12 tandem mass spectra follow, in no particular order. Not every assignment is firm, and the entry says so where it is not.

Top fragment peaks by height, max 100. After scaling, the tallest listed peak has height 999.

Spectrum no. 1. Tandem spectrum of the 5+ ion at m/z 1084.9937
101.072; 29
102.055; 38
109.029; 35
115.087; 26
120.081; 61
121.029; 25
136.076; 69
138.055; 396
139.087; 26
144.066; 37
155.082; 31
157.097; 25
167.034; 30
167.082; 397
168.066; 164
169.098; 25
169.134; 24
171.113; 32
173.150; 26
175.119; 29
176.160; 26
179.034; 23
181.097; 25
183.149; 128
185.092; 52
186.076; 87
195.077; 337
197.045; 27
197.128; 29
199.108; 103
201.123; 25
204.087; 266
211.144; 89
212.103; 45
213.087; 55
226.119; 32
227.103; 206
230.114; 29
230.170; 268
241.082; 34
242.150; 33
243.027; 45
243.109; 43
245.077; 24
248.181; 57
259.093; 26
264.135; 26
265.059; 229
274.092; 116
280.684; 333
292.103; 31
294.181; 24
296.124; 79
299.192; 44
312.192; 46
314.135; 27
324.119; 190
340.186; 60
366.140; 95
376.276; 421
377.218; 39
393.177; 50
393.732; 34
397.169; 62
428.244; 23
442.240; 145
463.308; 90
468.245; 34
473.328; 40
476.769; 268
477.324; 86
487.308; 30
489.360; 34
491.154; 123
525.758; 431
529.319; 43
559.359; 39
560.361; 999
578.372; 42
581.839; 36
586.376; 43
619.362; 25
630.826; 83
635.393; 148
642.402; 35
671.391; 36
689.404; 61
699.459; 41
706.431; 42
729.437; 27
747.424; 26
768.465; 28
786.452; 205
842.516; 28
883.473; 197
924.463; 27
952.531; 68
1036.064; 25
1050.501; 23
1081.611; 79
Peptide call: unknown
Precursor neutral mass: 5419.932 Da

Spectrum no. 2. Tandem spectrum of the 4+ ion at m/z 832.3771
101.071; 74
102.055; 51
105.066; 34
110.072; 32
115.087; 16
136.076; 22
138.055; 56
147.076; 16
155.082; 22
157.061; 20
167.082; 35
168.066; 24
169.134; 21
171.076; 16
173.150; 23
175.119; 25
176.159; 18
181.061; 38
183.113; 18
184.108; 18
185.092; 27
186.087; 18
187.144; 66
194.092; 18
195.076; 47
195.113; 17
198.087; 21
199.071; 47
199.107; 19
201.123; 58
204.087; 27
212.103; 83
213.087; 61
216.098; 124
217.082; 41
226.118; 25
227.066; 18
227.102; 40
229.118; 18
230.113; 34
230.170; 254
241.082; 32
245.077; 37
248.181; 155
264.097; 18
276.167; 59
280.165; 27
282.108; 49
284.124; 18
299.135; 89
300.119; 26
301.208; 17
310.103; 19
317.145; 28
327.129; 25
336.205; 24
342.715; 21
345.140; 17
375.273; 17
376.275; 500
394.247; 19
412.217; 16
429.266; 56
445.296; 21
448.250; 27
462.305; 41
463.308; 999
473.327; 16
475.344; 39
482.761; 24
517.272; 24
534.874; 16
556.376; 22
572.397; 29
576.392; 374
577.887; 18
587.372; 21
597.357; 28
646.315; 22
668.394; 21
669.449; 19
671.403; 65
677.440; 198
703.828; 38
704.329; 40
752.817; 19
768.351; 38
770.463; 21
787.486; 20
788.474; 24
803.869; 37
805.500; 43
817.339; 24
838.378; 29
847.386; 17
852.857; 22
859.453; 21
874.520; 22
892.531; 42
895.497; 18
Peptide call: unidentified
Precursor neutral mass: 3325.479 Da

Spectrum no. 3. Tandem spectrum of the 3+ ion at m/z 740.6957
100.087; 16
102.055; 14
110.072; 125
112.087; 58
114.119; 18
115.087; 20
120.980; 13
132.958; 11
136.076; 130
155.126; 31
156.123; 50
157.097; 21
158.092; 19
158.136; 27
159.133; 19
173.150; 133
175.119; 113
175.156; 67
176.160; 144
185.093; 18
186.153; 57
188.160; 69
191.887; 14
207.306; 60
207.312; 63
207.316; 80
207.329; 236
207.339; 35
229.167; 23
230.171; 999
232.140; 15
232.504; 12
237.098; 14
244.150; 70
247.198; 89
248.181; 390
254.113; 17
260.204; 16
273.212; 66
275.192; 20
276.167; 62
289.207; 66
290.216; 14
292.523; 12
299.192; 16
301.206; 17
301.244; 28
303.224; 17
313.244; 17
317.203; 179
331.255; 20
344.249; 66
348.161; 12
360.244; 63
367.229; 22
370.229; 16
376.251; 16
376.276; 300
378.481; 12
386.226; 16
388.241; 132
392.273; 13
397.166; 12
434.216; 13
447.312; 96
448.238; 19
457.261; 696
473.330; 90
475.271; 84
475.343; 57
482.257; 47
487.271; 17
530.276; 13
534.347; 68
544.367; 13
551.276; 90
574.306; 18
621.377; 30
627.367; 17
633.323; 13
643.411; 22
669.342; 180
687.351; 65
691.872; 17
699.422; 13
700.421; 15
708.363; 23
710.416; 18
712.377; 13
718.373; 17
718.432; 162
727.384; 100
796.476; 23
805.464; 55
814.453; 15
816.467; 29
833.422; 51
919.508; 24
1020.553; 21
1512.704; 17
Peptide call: [TMT6plex]-SAS[Phospho]PDYNRTNSPSSAK[TMT6plex] (probable, 95%)
Theoretical neutral mass: 2219.0625 Da | Backbone bonds with an ion: 12 of 15 | From protein: E3 ubiquitin-protein ligase TRIP12 (TRIP12, Q14669) | Precursor neutral mass: 2219.065 Da
Annotated peaks:
immonium R-NH3 112.087
immonium Y 136.076
tag ion 230.171
a1 289.207
a1 isotope 290.216
b1 317.203
a2 360.244
b2-H2O 370.229
y1 376.276
b2 388.241
YNR internal 434.216
y2 447.312
b3-H3PO4 457.261
y3 534.347
y4 621.377
b5-H3PO4 669.342
y5-H2O 700.421
y11-H2O 2+ 718.373
y5 718.432
y11 2+ 727.384
y6 805.464
y13 2+ 833.422
y7 919.508
y8 1020.553

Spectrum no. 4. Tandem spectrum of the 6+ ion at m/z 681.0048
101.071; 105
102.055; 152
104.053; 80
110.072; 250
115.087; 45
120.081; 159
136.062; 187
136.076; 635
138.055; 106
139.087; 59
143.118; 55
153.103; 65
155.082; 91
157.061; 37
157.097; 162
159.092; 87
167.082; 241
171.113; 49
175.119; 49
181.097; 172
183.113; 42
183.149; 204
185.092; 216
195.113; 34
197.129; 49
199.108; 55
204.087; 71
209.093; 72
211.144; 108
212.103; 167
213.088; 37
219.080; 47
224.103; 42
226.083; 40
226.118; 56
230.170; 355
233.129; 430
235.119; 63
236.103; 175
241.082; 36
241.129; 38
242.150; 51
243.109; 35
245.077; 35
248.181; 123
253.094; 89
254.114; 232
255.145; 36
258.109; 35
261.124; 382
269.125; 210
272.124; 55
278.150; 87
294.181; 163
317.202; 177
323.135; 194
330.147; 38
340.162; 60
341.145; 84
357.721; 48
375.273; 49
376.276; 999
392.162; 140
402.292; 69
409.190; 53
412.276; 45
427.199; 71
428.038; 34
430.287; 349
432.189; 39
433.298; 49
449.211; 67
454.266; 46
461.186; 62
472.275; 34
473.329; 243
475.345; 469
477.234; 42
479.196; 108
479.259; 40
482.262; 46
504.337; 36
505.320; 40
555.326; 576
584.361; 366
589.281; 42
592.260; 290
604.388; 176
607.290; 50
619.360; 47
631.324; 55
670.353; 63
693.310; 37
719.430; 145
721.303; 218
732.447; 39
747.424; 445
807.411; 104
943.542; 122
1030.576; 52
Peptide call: no peptide assigned
Precursor neutral mass: 4079.985 Da

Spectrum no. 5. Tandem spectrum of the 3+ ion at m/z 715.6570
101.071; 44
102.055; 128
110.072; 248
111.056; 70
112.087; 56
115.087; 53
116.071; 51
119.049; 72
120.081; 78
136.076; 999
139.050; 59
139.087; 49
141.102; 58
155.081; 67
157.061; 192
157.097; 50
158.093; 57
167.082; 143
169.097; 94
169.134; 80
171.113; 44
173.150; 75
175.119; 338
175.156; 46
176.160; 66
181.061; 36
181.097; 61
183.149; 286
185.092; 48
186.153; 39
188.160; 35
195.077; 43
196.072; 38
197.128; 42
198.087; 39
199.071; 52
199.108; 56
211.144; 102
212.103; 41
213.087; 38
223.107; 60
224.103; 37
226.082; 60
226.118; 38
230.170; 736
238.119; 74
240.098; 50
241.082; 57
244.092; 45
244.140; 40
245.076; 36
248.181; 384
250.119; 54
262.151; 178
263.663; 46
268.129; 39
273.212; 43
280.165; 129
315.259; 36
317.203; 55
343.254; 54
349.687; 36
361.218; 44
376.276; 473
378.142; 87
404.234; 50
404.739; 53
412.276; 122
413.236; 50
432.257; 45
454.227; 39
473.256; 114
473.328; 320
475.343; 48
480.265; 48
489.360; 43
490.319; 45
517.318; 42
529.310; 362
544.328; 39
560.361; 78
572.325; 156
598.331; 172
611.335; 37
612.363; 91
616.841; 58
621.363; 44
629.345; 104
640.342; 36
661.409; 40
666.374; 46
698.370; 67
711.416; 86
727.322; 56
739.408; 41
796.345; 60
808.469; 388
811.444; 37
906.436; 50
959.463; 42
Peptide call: no confident match
Precursor neutral mass: 2143.949 Da

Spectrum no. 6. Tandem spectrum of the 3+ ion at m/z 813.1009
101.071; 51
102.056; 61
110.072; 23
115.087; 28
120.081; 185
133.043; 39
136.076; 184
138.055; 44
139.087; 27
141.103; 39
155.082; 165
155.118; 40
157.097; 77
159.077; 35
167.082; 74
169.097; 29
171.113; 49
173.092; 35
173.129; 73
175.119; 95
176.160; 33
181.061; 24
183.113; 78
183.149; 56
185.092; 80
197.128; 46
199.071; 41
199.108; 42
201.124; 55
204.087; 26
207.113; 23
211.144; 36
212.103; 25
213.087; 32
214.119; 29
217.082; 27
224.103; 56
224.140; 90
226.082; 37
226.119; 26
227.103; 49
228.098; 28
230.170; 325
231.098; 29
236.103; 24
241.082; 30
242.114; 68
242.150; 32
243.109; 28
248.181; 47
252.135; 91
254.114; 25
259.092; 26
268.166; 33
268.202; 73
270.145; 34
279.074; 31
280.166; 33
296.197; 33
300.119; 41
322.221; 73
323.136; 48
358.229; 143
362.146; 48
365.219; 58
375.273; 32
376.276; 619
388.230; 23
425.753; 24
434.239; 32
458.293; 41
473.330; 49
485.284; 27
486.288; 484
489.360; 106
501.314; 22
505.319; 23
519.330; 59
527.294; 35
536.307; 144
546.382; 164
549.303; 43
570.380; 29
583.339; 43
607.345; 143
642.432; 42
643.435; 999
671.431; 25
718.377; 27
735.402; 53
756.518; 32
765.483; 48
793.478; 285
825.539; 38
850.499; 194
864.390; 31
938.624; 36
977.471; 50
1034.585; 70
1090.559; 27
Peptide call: [TMT6plex]-QQPPLGPSSS[Phospho]LLS[Phospho]LPGLK[TMT6plex] (uncertain, 40%); or [TMT6plex]-QQPPLGPSS[Phospho]SLLS[Phospho]LPGLK[TMT6plex] (uncertain, 40%); or [TMT6plex]-QQPPLGPSS[Phospho]S[Phospho]LLSLPGLK[TMT6plex] (outside chance, 10%)
From protein: TBC1 domain family member 10B (TBC1D10B, Q4KMP7) | Precursor neutral mass: 2436.281 Da
Annotated peaks (best match):
immonium Q 101.071
GP internal 155.082
PS-CO internal 157.097
PS-H2O internal 167.082
LG internal 171.113
PL-CO internal 183.149
PS internal 185.092
PL internal 211.144
GPS-H2O internal 224.103
QP internal 226.119
tag ion 230.170
GPS internal 242.114
PLG internal 268.166
y4 2+ 322.221
b1 358.229
PPLG internal 365.219
y1 376.276
a2 458.293
b2 486.288
y2 489.360
y3 546.382
PPLGPS internal 549.303
b3 583.339
y4 643.435
y5 756.518
a5 765.483
b5 793.478
y6-H3PO4 825.539
b6 850.499
y7-H3PO4 938.624
b8 1034.585

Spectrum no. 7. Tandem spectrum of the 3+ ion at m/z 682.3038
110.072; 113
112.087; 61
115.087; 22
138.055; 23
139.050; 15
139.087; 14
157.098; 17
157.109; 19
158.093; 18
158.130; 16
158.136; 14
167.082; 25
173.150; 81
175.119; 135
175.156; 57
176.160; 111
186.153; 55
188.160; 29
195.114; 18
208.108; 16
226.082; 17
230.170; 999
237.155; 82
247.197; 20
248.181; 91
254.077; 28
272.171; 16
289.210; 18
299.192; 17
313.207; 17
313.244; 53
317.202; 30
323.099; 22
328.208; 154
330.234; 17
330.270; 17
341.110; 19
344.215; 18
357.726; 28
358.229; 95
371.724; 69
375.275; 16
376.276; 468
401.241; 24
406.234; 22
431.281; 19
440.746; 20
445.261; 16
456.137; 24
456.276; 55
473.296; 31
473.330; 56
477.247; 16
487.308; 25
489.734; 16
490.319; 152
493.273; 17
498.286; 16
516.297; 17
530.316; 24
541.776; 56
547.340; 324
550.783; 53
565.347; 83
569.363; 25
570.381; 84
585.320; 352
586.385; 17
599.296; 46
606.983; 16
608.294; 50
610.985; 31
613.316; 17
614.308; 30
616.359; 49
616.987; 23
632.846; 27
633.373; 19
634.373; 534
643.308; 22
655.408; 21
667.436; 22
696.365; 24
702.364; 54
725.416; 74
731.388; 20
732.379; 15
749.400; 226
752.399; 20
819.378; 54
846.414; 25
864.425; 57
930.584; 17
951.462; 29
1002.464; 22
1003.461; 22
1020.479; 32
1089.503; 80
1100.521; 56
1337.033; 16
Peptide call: no peptide assigned
Precursor neutral mass: 2043.890 Da

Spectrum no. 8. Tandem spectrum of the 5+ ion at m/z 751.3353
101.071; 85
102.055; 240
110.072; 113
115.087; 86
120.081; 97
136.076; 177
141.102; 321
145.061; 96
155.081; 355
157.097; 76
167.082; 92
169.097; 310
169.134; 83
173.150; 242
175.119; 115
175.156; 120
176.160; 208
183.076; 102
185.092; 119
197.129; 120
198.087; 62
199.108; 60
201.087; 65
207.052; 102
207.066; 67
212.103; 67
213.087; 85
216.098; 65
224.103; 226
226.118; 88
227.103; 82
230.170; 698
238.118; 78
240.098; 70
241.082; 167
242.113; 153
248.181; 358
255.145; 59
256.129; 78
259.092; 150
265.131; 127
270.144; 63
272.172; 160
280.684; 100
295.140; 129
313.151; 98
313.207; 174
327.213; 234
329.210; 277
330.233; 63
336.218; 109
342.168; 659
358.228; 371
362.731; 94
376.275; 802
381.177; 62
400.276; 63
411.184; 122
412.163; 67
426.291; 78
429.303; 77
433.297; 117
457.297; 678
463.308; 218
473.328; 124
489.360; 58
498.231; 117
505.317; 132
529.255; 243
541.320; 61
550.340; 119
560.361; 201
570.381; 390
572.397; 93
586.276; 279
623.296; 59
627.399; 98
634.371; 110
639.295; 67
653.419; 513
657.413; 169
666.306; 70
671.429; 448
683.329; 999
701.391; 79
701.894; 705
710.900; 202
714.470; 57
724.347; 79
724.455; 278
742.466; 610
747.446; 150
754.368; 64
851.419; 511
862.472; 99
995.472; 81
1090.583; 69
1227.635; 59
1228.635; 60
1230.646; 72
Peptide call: no peptide assigned
Precursor neutral mass: 3751.640 Da

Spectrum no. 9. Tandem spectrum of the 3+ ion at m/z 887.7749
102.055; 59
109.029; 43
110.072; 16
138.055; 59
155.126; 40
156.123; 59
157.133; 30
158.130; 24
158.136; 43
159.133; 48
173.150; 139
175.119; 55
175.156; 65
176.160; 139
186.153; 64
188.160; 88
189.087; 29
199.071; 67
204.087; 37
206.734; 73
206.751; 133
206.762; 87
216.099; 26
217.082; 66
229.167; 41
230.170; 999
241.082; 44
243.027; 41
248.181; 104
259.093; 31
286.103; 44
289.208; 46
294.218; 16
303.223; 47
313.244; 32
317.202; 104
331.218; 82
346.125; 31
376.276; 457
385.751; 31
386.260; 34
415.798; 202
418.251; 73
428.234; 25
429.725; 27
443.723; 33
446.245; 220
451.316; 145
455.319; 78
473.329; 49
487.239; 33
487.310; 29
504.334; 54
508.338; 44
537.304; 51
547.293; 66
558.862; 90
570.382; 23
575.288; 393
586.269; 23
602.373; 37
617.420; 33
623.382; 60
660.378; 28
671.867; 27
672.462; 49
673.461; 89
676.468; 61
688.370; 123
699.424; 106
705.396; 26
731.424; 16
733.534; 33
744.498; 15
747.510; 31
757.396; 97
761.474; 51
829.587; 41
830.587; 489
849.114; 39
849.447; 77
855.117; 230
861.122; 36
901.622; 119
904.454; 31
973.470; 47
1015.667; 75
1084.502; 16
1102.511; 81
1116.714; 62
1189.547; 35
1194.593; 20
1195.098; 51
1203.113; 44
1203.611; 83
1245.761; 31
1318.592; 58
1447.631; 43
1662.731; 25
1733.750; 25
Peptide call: [TMT6plex]-SEEISES[Phospho]ESEETNAPK[TMT6plex]K[TMT6plex] (uncertain, 55%); or [TMT6plex]-SEEIS[Phospho]ESESEETNAPK[TMT6plex]K[TMT6plex] (uncertain, 40%)
From protein: Atrophin-1 (ATN1, P54259) | Precursor neutral mass: 2660.303 Da
Annotated peaks (best match):
immonium E 102.055
SE-CO internal 189.087
SE-H2O internal 199.071
TN internal 216.099
SE internal 217.082
tag ion 230.170
EE-H2O internal 241.082
EE internal 259.093
a1 289.208
b1 317.202
ESE internal 346.125
y1 376.276
y3 2+ 415.798
a2 418.251
b2-H2O 428.234
b2 446.245
y4 2+ 451.316
PK[TMT6plex] internal 455.319
y5 2+ 508.338
a3 547.293
y6 2+ 558.862
b3 575.288
y7 2+ 623.382
a4 660.378
b4 688.370
y9 2+ 731.424
y2 733.534
b5-H2O 757.396
y3 830.587
p-H3PO4 3+ 855.117
y4 901.622
b6 904.454
b7-H3PO4 973.470
y5 1015.667
b8-H3PO4 1102.511
y6 1116.714
b9-H3PO4 1189.547
y7 1245.761
b10-H3PO4 1318.592
b11-H3PO4 1447.631
b13-H3PO4 1662.731
b14-H3PO4 1733.750

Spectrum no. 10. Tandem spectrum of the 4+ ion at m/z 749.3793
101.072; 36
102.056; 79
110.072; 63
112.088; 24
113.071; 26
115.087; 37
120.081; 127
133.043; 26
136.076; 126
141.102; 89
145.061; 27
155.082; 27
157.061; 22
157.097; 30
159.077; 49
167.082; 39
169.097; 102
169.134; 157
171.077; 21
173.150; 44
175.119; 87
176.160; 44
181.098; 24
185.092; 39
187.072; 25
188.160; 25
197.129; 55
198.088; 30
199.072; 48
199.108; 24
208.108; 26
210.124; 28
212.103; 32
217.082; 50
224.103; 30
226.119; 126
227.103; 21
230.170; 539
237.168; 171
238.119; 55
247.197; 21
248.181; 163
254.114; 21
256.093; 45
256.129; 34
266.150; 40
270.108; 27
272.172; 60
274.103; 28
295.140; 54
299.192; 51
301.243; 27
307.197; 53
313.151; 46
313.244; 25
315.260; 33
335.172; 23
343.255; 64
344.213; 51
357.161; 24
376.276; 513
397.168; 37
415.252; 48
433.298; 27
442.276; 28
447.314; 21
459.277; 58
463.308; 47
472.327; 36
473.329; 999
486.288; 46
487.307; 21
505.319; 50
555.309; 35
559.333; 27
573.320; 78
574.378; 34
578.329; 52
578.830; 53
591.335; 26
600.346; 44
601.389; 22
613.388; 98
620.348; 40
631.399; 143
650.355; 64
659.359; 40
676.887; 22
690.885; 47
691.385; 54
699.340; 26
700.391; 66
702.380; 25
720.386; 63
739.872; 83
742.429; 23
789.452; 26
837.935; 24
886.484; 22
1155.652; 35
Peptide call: unassigned
Precursor neutral mass: 2993.488 Da

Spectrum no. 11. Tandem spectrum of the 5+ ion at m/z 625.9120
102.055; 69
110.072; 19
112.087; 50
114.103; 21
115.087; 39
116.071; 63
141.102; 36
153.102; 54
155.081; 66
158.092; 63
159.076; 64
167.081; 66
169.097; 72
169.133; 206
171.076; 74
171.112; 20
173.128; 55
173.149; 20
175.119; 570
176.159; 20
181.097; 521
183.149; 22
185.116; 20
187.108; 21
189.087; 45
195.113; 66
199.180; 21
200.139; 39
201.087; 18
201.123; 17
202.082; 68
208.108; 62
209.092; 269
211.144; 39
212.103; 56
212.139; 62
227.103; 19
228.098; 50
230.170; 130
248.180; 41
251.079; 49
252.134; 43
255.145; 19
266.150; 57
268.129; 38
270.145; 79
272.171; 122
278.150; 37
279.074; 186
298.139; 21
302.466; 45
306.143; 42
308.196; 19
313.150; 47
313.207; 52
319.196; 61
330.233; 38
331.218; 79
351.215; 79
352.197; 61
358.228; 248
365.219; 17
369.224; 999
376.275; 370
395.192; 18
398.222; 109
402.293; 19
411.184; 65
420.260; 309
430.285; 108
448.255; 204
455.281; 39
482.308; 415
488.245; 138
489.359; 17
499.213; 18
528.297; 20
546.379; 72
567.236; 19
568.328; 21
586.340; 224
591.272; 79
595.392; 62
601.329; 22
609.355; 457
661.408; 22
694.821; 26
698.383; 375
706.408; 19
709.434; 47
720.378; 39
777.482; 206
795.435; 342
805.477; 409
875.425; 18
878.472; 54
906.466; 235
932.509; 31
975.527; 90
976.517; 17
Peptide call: no reliable match
Precursor neutral mass: 3124.524 Da

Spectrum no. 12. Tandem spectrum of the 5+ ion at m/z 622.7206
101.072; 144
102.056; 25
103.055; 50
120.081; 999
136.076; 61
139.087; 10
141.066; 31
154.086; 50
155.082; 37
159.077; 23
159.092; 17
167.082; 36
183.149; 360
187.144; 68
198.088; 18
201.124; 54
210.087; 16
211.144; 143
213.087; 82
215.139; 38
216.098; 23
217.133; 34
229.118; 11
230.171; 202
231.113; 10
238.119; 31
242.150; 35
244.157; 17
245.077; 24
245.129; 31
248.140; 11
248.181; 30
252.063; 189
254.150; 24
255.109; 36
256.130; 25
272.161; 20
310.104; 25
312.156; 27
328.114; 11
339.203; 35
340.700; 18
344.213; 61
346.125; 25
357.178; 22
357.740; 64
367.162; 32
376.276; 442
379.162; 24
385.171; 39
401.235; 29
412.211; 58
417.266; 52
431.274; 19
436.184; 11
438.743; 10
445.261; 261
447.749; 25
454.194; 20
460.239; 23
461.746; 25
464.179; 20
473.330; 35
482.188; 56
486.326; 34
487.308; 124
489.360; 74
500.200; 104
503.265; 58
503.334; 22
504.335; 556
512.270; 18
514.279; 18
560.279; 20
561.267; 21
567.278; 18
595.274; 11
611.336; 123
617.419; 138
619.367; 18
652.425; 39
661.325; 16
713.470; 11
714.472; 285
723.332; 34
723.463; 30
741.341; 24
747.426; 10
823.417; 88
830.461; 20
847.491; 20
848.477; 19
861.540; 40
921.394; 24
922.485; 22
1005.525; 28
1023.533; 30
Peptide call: no peptide assigned
Precursor neutral mass: 3108.567 Da

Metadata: Sample origin: Homo sapiens. The mass spectrometer was Q Exactive.